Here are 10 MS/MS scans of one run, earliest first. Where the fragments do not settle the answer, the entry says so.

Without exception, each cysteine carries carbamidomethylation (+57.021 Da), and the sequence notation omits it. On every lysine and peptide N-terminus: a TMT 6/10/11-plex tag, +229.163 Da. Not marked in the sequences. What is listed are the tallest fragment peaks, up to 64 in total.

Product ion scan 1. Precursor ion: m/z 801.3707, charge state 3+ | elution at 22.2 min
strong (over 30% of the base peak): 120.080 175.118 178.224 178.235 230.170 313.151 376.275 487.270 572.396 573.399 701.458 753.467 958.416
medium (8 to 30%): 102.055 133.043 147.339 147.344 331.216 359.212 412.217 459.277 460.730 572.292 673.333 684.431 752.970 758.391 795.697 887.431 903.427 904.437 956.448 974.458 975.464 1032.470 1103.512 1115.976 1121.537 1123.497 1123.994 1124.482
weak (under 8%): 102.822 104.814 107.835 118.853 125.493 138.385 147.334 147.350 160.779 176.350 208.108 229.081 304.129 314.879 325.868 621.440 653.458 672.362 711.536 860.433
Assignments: 175.118 -> y1 +R, 331.216 -> y2 +R, 460.730 -> y8 2+, 359.212 -> b1 +E, 487.270 -> b2 +Q, 758.391 -> b5 +PSS, 887.431 -> b6 +E, 974.458 -> b7 +S, 1121.537 -> b8 +F, 572.292 -> y5-NH3, 672.362 -> y6-H2O, 673.333 -> y6-NH3, 903.427 -> y8-NH3, 1032.470 -> y9-NH3, 956.448 -> b7-H2O, 1103.512 -> b8-H2O, 459.277 -> a2, 313.151 -> int. QPS, 102.055 -> Imm-E, 120.080 -> Imm-F, 133.043 -> Imm-C(cam), 230.170 -> cleaved tag, 904.437 -> y8-NH3 M+1, 975.464 -> b7 M+1
Possible sequences:
1. EQPSSESFCAETETGSNRR with an M+1 precursor (99%)

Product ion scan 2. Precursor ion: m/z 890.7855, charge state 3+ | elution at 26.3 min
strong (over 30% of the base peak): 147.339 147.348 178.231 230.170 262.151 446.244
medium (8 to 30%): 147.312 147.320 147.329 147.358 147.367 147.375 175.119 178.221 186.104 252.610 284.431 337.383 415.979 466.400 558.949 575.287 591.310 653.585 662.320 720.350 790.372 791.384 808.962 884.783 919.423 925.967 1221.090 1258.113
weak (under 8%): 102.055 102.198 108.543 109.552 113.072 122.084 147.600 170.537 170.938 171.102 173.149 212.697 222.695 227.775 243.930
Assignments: 175.119 -> y1 +R, 262.151 -> y2 +S, 591.310 -> y5 +LSE, 720.350 -> y6 +E, 446.244 -> b2 +TD, 575.287 -> b3 +E, 662.320 -> b4 +S, 790.372 -> b5 +Q, 919.423 -> b6 +E, 102.055 -> Imm-E, 230.170 -> cleaved tag
Possible sequences:
1. TDESQETQESQKVELSESR with an M+2 precursor (98%)

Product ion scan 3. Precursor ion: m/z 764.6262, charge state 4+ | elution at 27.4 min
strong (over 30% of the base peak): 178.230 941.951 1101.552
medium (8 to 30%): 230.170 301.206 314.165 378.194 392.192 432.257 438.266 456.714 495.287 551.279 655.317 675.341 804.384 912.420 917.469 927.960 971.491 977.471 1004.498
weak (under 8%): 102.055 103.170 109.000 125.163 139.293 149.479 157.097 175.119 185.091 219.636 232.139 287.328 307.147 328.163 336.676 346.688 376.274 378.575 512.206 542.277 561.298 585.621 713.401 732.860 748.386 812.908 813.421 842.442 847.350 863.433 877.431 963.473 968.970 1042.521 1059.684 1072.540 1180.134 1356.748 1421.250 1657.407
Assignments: 175.119 -> y1 +R, 232.139 -> y2 +G, 432.257 -> y4 +SL, 561.298 -> y5 +E, 675.341 -> y6 +N, 804.384 -> y7 +E, 917.469 -> y8 +L, 1004.498 -> y9 +S, 1101.552 -> y10 +P, 551.279 -> y10 2+, 301.206 -> b1 +A, 438.266 -> b2 +H, 219.636 -> b2 2+, 495.287 -> b3 +G, 655.317 -> b4 +C, 328.163 -> b4 2+, 392.192 -> b5 2+ +Q, 912.420 -> b6 +E, 456.714 -> b6 2+, 748.386 -> b9 2+ +PKE, 812.908 -> b10 2+ +E, 542.277 -> b10 3+, 877.431 -> b11 2+ +E, 941.951 -> b12 2+ +E, 977.471 -> b13 2+ +A, 157.097 -> int. PS-CO, 185.091 -> int. PS, 713.401 -> int. EPKE, 842.442 -> int. PKEEE, 971.491 -> int. PKEEEE, 102.055 -> Imm-E, 230.170 -> cleaved tag
Possible sequences:
1. AHGCQEPKEEEEAPSLENESLGR with an M+1 precursor (99%)

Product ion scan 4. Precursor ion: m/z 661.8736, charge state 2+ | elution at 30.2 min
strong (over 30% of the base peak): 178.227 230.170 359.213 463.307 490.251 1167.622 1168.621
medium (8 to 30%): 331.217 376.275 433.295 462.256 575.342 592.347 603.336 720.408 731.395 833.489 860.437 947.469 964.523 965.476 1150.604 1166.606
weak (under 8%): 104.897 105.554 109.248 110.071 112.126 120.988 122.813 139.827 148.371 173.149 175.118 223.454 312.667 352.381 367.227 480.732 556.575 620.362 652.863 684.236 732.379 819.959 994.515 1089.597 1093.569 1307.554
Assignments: 376.275 -> y1 +K, 463.307 -> y2 +S, 592.347 -> y3 +Q(deam), 720.408 -> y4 +Q, 833.489 -> y5 +L, 964.523 -> y6 +M, 359.213 -> b1 +E, 490.251 -> b2 +M, 603.336 -> b3 +L, 731.395 -> b4 +Q, 860.437 -> b5 +Q(deam), 947.469 -> b6 +S, 331.217 -> a1, 462.256 -> a2, 575.342 -> a3, 652.863 -> precursor-H2O 2+, 230.170 -> cleaved tag
Possible sequences:
1. EMLQQ(deam)SK (98%)

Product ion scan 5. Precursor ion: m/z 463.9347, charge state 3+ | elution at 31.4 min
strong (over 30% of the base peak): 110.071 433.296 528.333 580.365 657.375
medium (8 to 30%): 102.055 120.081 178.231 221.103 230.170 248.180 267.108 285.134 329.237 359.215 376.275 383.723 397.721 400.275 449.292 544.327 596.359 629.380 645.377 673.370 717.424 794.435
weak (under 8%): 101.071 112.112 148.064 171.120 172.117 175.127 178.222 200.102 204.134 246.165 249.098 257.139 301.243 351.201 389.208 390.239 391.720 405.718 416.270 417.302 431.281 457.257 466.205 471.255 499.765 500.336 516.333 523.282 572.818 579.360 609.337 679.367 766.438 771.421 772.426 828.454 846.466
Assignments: nothing assigned
Possible sequences: no confident match

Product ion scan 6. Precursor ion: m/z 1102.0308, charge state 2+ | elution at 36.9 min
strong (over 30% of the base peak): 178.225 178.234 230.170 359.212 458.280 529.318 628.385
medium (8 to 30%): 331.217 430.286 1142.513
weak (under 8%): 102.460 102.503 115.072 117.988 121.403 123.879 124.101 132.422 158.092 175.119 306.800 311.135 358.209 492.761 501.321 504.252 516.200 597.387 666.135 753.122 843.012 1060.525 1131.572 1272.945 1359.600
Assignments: 175.119 -> y1 +R, 504.252 -> y4 +QNS, 1142.513 -> y9, 359.212 -> b1 +E, 458.280 -> b2 +V, 529.318 -> b3 +A, 628.385 -> b4 +V, 1060.525 -> b8, 1131.572 -> b9 +A, 158.092 -> y1-NH3, 331.217 -> a1, 430.286 -> a2, 501.321 -> a3, 230.170 -> cleaved tag
Possible sequences:
1. EVAVSESEAQFYEQNSR with an M+1 precursor (99%)

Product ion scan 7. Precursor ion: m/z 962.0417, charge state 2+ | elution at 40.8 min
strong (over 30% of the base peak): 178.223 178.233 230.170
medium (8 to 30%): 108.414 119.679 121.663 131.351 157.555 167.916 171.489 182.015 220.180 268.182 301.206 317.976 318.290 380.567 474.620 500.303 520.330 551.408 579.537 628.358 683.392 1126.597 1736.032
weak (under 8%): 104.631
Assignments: 520.330 -> y3 +SGK, 683.392 -> y4 +Y, 301.206 -> b1 +A, 500.303 -> b3 +AQ, 628.358 -> b4 +Q, 1126.597 -> b8, 230.170 -> cleaved tag
Possible sequences:
1. AAQQLQEQLYSGK with an M+1 precursor (99%)

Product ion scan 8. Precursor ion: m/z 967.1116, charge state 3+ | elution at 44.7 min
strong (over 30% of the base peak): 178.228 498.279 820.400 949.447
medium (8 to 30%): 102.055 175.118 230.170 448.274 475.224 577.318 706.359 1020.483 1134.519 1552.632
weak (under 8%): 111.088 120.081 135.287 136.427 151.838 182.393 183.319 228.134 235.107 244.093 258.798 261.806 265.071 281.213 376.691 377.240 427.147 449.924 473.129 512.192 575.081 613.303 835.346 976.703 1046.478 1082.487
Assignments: 175.118 -> y1 +R, 498.279 -> y4 +SHV, 613.303 -> y5 +N(deam), 1046.478 -> y10, 1552.632 -> y14, 377.240 -> b1 +F, 448.274 -> b2 +A, 577.318 -> b3 +E, 706.359 -> b4 +E, 820.400 -> b5 +N, 949.447 -> b6 +E, 1020.483 -> b7 +A, 1134.519 -> b8 +N, 228.134 -> int. NL, 244.093 -> int. EN, 102.055 -> Imm-E, 120.081 -> Imm-F, 230.170 -> cleaved tag
Possible sequences:
1. FAEENEANLVDFEDTSSASN(deam)SHVR with an M+1 precursor (90%)

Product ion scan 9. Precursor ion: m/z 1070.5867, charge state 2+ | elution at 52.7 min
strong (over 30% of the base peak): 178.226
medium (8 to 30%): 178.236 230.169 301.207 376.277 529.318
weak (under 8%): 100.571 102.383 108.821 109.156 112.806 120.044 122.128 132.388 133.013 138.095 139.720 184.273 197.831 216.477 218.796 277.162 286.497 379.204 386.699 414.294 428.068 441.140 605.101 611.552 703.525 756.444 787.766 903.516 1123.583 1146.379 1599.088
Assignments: 376.277 -> y1 +K, 1123.583 -> y9, 301.207 -> b1 +A, 414.294 -> b2 +L, 529.318 -> b3 +D, 756.444 -> b5 +VQ, 903.516 -> b6 +F, 230.169 -> cleaved tag
Possible sequences:
1. ALDVQFLDSGNSTSVK with an M+1 precursor (90%)

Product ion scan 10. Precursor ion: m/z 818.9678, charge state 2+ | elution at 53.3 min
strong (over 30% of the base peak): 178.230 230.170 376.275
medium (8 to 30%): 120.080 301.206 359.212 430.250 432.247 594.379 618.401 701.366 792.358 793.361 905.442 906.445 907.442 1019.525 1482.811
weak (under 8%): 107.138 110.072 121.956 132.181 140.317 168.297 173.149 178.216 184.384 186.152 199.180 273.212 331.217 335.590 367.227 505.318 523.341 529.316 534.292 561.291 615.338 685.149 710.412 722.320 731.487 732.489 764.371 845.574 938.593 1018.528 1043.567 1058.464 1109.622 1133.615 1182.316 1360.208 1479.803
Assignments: 376.275 -> y1 +K, 505.318 -> y2 +E, 618.401 -> y3 +L, 731.487 -> y4 +L, 301.206 -> b1 +A, 432.247 -> b2 +M, 561.291 -> b3 +E, 792.358 -> b5 +CA, 905.442 -> b6 +L, 1018.528 -> b7 +L, 529.316 -> y7-H2O 2+, 273.212 -> a1, 230.170 -> cleaved tag, 732.489 -> y4 M+1, 793.361 -> b5 M+1, 906.445 -> b6 M+1, 907.442 -> b6 M+2, 1019.525 -> b7 M+1
Possible sequences:
1. AMECALLLEK with an M+1 precursor (99%)

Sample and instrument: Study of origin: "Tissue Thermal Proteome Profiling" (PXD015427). The sample comes from Rattus norvegicus. Digestion protease: trypsin. MS2 spectra: HCD, acquired on Q Exactive.